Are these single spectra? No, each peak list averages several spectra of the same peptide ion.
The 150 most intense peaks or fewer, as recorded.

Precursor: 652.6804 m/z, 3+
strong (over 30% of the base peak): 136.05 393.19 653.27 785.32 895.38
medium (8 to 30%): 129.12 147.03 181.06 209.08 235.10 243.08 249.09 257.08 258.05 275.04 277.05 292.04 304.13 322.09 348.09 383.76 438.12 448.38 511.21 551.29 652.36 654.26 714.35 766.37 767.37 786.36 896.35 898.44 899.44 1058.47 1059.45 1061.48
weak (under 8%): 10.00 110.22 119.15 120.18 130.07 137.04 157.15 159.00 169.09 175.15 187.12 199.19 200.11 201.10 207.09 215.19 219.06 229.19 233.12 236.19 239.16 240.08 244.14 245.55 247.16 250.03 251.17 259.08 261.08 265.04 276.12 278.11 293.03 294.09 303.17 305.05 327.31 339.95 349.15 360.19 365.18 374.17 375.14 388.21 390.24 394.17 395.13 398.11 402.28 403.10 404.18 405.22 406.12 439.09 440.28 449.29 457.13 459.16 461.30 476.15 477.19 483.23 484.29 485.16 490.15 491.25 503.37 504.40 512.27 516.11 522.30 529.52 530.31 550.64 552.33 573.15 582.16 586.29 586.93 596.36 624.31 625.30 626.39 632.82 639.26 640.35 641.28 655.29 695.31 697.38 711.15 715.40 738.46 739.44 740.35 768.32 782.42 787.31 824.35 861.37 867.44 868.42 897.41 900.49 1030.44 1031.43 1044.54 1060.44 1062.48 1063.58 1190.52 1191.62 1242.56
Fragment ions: 136.05 immonium Y, 147.03 y1+, 181.06 a2+, 209.08 b2+, 257.08 y2-H2O+, 258.05 y2-NH3+, 275.04 y2+, 304.13 b3-H2O+, 322.09 b3+, 383.76 b7++, 393.19 b4+, 394.17 b4+ iso1, 438.12 y3+, 439.09 y3+ iso1, 448.38 b8++, 490.15 b5+, 491.25 b5+ iso1, 551.29 y4+, 552.33 y4+ iso1, 714.35 y5+, 715.40 y5+ iso1, 766.37 b7+, 785.32 y6+, 786.36 y6+ iso1, 895.38 b8+, 896.35 b8+ iso1, 898.44 y7+, 899.44 y7+ iso1, 1058.47 b9+, 1059.45 b9+ iso1, 1061.48 y8+, 1062.48 y8+ iso1, 1190.52 y9+, 1191.62 y9+ iso1, 1242.56 b11+
Suggested sequence: HALAPYLEYIAYLYQK (0.99)
Chemical formula: C96H138N20O24
Monoisotopic mass: 1955.0193 Da
Order taken from the database: H1-A2, Y6-L7

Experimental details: Sample species: Zea mays. MS/MS fragmentation: HCD. Low-resolution MS/MS; allow 0.5 m/z on fragment masses.